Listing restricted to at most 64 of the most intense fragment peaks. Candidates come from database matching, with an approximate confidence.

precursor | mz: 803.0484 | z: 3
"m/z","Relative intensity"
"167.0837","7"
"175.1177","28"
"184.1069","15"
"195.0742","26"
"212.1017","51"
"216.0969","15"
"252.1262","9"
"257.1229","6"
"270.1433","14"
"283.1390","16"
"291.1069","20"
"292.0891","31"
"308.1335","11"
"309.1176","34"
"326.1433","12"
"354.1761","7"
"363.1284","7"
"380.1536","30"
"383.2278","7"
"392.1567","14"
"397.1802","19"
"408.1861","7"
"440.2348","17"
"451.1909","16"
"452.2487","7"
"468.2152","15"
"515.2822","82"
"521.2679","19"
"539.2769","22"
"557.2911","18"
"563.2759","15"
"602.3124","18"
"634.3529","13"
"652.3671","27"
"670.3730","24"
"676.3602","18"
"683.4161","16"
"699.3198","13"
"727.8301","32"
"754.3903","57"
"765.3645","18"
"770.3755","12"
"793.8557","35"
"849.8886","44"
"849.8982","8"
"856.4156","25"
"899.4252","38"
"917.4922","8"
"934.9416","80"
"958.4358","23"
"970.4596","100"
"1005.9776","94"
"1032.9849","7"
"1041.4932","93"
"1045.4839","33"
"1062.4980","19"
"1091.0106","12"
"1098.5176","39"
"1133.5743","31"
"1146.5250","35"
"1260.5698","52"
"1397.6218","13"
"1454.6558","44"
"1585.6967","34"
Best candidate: NPNAAAAVLMGHNTSTSQAMHQR
Conf.: 99%
Calculated monoisotopic mass: 2406.1281 Da; Precursor mass error: -2.0 ppm; Explained intensity: 62%; Bonds covered: 17 of 22; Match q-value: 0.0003; Precursor neutral mass: 2406.123 Da
Labelled peaks: 175.12: y1; 184.11: a2; 195.07: b2-NH3; 212.10: b2; 216.10: int(NT); 257.12: int(NAA); 283.14: int(PNA); 308.13: b3-H2O; 309.12: b3-NH3; 326.14: b3; 354.18: int(PNAA); 380.15: b4-NH3; 397.18: b4; 440.23: y3; 451.19: b5-NH3; 468.22: b5; 699.32: y12^2+; 727.83: y13^2+; 770.38: y6; 849.90: y15^2+; 899.43: y16^2+; 934.94: y17^2+; 958.44: y8; 970.46: y18^2+; 1005.98: y19^2+; 1032.98: y20-NH3^2+; 1041.49: y20^2+; 1045.48: y9; 1098.52: y21^2+; 1146.53: y10; 1260.57: y11; 1397.62: y12; 1454.66: y13; 1585.70: y14

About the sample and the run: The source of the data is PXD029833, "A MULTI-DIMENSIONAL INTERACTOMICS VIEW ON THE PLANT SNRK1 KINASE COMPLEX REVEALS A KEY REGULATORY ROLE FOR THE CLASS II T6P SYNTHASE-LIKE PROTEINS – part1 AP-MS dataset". Sample source (organism): Arabidopsis thaliana. Proteolysis was carried out with trypsin.